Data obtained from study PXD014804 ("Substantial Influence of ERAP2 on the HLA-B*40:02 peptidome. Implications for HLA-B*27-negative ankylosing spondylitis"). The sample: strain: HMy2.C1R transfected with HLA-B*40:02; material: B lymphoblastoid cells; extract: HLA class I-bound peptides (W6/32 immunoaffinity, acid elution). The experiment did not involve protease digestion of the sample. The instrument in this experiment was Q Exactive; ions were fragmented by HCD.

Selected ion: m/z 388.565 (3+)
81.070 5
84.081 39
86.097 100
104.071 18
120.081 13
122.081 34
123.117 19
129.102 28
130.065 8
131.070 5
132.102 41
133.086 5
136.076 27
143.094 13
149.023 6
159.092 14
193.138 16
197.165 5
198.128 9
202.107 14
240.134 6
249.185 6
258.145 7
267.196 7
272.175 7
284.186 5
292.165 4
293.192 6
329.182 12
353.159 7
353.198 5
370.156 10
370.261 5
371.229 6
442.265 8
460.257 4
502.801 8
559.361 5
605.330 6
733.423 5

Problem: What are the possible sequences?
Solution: {"KEALYKWLL": 0.99}

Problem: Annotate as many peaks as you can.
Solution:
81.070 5 unassigned
84.081 39 Imm-K-17
86.097 100 Imm-L/I
104.071 18 unassigned
120.081 13 unassigned
122.081 34 unassigned
123.117 19 unassigned
129.102 28 unassigned
130.065 8 unassigned
131.070 5 unassigned
132.102 41 y1
133.086 5 unassigned
136.076 27 Imm-Y
143.094 13 unassigned
149.023 6 unassigned
159.092 14 Imm-W
193.138 16 unassigned
197.165 5 unassigned
198.128 9 unassigned
202.107 14 unassigned
240.134 6 b2-18
249.185 6 unassigned
258.145 7 b2
267.196 7 unassigned
272.175 7 unassigned
284.186 5 unassigned
292.165 4 internal YK
293.192 6 unassigned
329.182 12 b3
353.159 7 unassigned
353.198 5 y5-17^2
370.156 10 unassigned
370.261 5 unassigned
371.229 6 unassigned
442.265 8 b4
460.257 4 b7^2
502.801 8 unassigned
559.361 5 y4
605.330 6 b5
733.423 5 b6

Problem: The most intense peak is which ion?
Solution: Ion: Imm-L/I. m/z: 86.097. Corresponds to the immonium ion of leucine or isoleucine.

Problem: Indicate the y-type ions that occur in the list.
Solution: y1 and y4.